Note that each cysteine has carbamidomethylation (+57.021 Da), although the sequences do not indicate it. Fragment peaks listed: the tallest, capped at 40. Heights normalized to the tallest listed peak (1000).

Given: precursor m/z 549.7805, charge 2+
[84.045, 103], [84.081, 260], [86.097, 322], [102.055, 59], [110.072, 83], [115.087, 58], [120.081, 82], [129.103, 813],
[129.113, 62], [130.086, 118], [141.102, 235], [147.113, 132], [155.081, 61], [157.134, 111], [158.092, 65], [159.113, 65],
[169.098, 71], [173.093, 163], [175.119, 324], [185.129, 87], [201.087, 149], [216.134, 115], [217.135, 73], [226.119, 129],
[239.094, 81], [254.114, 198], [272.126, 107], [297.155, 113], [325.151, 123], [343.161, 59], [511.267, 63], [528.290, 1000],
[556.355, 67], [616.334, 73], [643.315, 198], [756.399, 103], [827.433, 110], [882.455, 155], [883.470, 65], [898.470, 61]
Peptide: EAAAIDPQQR [99%]
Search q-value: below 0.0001 | Order taken from the database: E1-A2, P7-Q9
Matched peaks: 84.045 -> imm(E-18), 86.097 -> imm(L/I), 102.055 -> a1, 129.113 -> imm(R), 157.134 -> int(AI-28), 158.092 -> y1-17, 173.093 -> a2, 175.119 -> y1, 185.129 -> int(AI), 201.087 -> b2, 226.119 -> int(PQ), 254.114 -> b3-18, 272.126 -> b3, 325.151 -> b4-18, 343.161 -> b4, 511.267 -> y4-17, 528.290 -> y4, 643.315 -> y5, 756.399 -> y6, 827.433 -> y7, 898.470 -> y8

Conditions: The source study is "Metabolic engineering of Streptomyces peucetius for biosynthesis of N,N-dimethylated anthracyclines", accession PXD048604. The biological material was derived from Streptomyces peucetius subsp. caesius. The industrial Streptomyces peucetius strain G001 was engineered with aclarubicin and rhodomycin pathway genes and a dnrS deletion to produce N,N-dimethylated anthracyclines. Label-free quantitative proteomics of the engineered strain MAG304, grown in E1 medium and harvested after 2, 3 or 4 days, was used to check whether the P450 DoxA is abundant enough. Proteolysis was carried out with trypsin. Precursors were fragmented using HCD; instrument: Q Exactive HF.